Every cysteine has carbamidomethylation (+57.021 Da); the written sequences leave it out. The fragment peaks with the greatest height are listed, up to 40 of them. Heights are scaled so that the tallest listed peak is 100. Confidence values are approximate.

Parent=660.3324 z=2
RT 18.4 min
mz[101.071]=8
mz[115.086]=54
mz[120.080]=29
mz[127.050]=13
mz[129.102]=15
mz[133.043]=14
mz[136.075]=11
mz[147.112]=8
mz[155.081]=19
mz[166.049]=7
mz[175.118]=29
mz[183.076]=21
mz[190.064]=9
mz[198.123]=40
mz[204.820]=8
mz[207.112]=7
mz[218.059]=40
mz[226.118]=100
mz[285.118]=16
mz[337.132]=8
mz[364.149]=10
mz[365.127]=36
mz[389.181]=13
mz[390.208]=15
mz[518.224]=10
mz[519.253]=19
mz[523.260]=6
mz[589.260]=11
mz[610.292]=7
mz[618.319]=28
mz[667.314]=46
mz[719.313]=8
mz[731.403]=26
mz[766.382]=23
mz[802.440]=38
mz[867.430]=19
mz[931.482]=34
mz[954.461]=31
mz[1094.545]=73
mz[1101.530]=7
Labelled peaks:
175.118  y1 +R
390.208  y3 +TN
519.253  y4 +E
618.319  y5 +V
731.403  y6 +L
802.440  y7 +A
931.482  y8 +E
1094.545  y9 +Y
226.118  b2 +[Delta:H(2)C(2)]-AQ
389.181  b3 +Y
518.224  b4 +E
589.260  b5 +A
198.123  a2
364.149  int YEA
101.071  immonium Q
136.075  immonium Y
Likeliest peptide: [Delta:H(2)C(2)]-AQYEALVETNR (confidence 85%)
PTMs: an acetaldehyde adduct on the N-terminus | Theoretical neutral mass: 1318.6517 Da | Bond coverage: 8 of 10 | Observed mass: 1318.650 Da

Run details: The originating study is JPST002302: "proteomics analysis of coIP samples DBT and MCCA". Sample from Mus musculus. Sample conditions: genotype: wild type; treatment: anti-MCCA antibody pull-down. Digestion of the proteins employed trypsin. The spectra come from Q Exactive, and fragmentation was by HCD.